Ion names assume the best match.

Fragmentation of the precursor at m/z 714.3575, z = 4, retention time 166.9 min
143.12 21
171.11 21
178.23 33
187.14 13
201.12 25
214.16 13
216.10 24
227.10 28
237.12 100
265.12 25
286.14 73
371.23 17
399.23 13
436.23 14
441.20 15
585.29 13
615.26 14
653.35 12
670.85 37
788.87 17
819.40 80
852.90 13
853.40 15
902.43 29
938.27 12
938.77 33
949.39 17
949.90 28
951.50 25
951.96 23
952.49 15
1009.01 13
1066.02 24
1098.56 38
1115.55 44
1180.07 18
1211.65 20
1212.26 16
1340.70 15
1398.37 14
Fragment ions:
* 143.12 = a2
* 171.11 = b2
* 216.10 = QS internal
* 227.10 = PE internal
* 286.14 = b3
* 371.23 = a4
* 399.23 = b4
* 441.20 = PEVD internal
* 653.35 = PEVDLV internal
* 670.85 = y11(2+)
* 788.87 = y13(2+)
* 819.40 = y21(3+)
* 852.90 = y14(2+)
* 853.40 = y14(2+) iso1
* 902.43 = y15(2+)
* 951.96 = y16(2+)
* 952.49 = b9
* 1066.02 = y18(2+)
* 1115.55 = y19(2+)
* 1180.07 = y20(2+)
* 1340.70 = y11
Top candidate: GLDIPEVDLVVQSC[Methylthio]PPKDVESYIHR
Confidence: probable
Alternative assignments: none
Modified residues: methylthio (MMTS) blocking on C14
Elemental formula: C125H200N32O40S2
Calculated mass: 2853.4041 Da
Mass error: -1.1 ppm
Share of listed intensity explained: 54%
Bond coverage: 11 of 24
Source protein: Nucleolar RNA helicase 2 (Ddx21, Q9JIK5)
Residues: 572-596
Order not fixed by the main ion series: G1-L2, D8-L9, S13-C14, P15-R25

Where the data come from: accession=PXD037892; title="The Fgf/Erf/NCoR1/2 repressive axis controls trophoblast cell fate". The material is from Mus musculus. Sample conditions: strain: TSGFP trophoblast stem cell line; material: trophoblast stem cells; genotype: Tbl1x-3xFlag overexpression; treatment: PD0325901; dose: 3 µM; extract: anti-FLAG co-immunoprecipitation of nuclear extract, on-bead digest; method: Orbitrap Fusion Lumos. Digested with trypsin. The technique used to fragment the peptides was HCD.